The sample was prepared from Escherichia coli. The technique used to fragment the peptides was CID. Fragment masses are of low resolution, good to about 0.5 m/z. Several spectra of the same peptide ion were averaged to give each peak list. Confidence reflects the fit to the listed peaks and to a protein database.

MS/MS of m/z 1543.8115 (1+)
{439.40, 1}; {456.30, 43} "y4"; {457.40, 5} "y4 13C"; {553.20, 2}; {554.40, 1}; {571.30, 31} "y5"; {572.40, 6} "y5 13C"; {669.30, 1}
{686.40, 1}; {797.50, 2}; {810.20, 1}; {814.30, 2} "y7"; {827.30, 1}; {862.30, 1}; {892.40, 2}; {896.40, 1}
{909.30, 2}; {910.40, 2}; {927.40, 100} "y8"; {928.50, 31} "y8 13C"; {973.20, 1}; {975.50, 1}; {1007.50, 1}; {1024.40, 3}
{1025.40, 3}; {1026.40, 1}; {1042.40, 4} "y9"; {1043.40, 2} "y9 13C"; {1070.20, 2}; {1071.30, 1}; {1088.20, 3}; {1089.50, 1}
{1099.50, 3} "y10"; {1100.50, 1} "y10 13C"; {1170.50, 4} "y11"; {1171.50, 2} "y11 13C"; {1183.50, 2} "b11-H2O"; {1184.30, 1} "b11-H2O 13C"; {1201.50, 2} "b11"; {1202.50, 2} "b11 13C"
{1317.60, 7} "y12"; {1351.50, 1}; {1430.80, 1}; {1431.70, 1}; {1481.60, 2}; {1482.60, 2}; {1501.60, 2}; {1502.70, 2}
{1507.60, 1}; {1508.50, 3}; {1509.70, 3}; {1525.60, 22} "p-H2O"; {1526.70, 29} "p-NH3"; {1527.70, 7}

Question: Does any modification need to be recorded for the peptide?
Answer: No reportable modification.

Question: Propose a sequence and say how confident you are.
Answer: {"ILFAGDLQDDLPAR": "99%"}

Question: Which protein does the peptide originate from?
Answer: Ribosomal RNA small subunit methyltransferase C (rsmC, P39406), residues 23 to 36.

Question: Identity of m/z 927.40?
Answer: m/z 927.40: y8, the last 8 residues (LQDDLPAR), charge 1+.